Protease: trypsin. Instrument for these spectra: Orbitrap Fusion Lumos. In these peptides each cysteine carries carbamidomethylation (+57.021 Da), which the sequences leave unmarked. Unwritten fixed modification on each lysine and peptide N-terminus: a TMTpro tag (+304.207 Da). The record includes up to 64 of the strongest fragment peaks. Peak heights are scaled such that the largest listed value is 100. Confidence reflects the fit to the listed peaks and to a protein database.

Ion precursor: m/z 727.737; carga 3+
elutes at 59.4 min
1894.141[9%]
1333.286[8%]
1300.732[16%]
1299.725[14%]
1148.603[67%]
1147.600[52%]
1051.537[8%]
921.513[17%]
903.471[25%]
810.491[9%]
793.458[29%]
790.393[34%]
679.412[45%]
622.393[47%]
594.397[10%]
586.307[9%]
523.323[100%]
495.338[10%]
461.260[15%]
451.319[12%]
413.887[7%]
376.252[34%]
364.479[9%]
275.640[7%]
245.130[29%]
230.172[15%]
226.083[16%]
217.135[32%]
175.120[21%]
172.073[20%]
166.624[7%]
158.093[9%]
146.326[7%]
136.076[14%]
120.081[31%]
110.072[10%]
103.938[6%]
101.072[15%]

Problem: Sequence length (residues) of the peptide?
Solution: Residue count: 16.

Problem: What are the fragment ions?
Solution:
101.07,imm. Q
120.08,imm. F
136.08,imm. Y
158.09,y1-NH3
172.07,int. GN
175.12,y1
217.14,int. PF-CO
245.13,int. PF
376.25,b1
523.32,b2
586.31,y4
594.40,a3
622.39,b3
679.41,b4
790.39,y6
793.46,b5
903.47,y7
921.51,b6
1147.60,y9
1148.60,y9 iso1

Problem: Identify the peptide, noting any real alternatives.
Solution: AFVGNQLPFIGFTYFR, probability 0.99

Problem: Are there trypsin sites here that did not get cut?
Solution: None present.

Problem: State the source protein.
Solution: Rho-associated protein kinase 2 (Rock2, P70336), residues 402 to 417.